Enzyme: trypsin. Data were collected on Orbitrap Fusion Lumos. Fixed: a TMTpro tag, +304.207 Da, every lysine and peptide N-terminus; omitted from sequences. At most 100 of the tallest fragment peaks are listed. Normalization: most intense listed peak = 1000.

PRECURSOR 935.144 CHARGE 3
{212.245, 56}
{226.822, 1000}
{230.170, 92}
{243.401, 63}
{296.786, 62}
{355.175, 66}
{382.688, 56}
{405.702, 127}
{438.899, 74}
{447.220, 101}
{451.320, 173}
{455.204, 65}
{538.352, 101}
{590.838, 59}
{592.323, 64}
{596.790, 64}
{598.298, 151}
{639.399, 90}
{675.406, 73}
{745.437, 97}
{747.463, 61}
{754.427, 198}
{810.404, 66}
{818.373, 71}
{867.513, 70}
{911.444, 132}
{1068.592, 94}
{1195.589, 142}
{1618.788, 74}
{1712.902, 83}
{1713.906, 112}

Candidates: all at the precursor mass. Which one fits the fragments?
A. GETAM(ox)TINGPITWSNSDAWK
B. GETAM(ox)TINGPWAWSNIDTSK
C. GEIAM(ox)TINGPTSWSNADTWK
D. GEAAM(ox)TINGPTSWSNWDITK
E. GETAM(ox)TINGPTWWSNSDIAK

Option B: GETAM(ox)TINGPWAWSNIDTSK. Compare the matched b and y ions: 5 for A, 10 for B, 2 for C, 1 for D and 5 for E.

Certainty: confident, 99%
Fragment ions: {"355.18": "int PWA", "451.32": "y(1)", "455.20": "int NGPW", "538.35": "y(2)", "592.32": "b(3)", "639.40": "y(3)", "754.43": "y(4)", "810.40": "b(5)", "867.51": "y(5)", "911.44": "b(6)", "1068.59": "y(7)", "1195.59": "b(9)"}